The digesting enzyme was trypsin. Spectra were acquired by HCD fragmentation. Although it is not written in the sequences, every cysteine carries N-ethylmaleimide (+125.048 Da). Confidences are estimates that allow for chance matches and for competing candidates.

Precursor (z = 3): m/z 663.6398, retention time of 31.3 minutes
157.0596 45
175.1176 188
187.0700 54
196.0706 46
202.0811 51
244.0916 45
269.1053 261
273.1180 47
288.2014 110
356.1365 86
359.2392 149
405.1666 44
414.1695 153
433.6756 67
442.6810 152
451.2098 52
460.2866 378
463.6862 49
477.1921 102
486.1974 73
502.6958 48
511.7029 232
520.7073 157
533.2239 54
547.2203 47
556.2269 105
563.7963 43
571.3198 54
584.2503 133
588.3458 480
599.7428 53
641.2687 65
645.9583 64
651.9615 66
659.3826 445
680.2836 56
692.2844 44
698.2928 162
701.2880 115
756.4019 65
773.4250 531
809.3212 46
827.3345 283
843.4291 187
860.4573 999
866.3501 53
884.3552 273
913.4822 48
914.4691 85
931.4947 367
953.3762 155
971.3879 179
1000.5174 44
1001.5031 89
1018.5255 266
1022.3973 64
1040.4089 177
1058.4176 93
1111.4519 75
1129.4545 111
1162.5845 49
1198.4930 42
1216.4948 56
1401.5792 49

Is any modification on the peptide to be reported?
Modifications to report: none.

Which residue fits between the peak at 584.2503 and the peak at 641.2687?
The separation is 57.0184, consistent with glycine (G) at residue mass 57.0215.

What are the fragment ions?
y1 (175.1176) | int GE (187.0700) | int SN (202.0811) | int GGE (244.0916) | b2 (269.1053) | int ASN (273.1180) | y2 (288.2014) | b3 (356.1365) | y3 (359.2392) | b8-18^2+ (405.1666) | b8^2+ (414.1695) | b9-18^2+ (433.6756) | b9^2+ (442.6810) | b4-18 (451.2098) | y4 (460.2866) | b10-18^2+ (477.1921) | b10^2+ (486.1974) | b11-18^2+ (520.7073) | b12-18^2+ (556.2269) | y5-17 (571.3198) | b5 (584.2503) | y5 (588.3458) | b13-18^2+ (599.7428) | b6 (641.2687) | y6 (659.3826) | b7-18 (680.2836) | b15-18^2+ (692.2844) | b7 (698.2928) | b15^2+ (701.2880) | y7-17 (756.4019) | y7 (773.4250) | b8-18 (809.3212) | b8 (827.3345) | y8-17 (843.4291) | y8 (860.4573) | b9-18 (866.3501) | b9 (884.3552) | y9-18 (913.4822) | y9-17 (914.4691) | y9 (931.4947) | b10-18 (953.3762) | b10 (971.3879) | y10-18 (1000.5174) | y10-17 (1001.5031) | y10 (1018.5255) | b11-18 (1040.4089) | b11 (1058.4176) | b12-18 (1111.4519) | b12 (1129.4545) | y12 (1162.5845) | b13 (1216.4948) | b15 (1401.5792)

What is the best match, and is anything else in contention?
- MHSIDGGEGSSASNAQTALR (confidence 0.90)
- HMSIDGGEGSSASNAQTALR (confidence 0.10)
The peaks leave doubt about the order of one residue pair.

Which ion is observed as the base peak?
m/z 860.4573 represents y8, namely the last 8 residues (SNAQTALR), charge 1+.